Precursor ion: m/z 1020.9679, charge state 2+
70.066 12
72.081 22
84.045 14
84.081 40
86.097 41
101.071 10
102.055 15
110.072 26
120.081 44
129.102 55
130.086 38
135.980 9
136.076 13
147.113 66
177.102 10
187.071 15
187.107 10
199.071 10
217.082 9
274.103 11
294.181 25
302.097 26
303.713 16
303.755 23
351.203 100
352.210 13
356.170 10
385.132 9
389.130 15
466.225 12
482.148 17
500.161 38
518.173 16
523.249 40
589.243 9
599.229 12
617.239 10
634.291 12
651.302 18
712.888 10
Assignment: ESGEDVFAHFSAIQGDGFK (0.99)
Mods: none | Elemental formula: C91H129N23O31 | Monoisotopic mass: 2039.9225 Da | Explained intensity: 84% | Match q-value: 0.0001
Explained peaks: {"72.081": "imm. V", "84.045": "imm. E-H2O", "84.081": "imm. K-NH3", "86.097": "imm. L/I", "101.071": "imm. Q", "102.055": "a1+", "110.072": "imm. H", "120.081": "imm. F", "129.102": "y1-H2O+", "130.086": "y1-NH3+", "147.113": "y1+", "187.071": "internal GE", "199.071": "b2-H2O+", "217.082": "b2+", "274.103": "b3+", "294.181": "y2+", "302.097": "internal GED", "351.203": "y3+", "356.170": "internal FAH", "385.132": "b4-H2O+", "389.130": "internal SGED", "466.225": "y4+", "500.161": "b5-H2O+", "518.173": "b5+", "523.249": "y5+", "589.243": "a6+", "599.229": "b6-H2O+", "617.239": "b6+", "651.302": "y6+"}

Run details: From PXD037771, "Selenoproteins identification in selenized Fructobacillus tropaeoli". Sample: Fructobacillus tropaeoli. Sample conditions: strain: CRL 2034; material: cell-free extract; medium: MRSf; time: 24 h growth; extract: size-exclusion chromatography selenium peak fraction, trypsin digest. Proteins were cut into peptides with trypsin. Acquired on Q Exactive HF with HCD.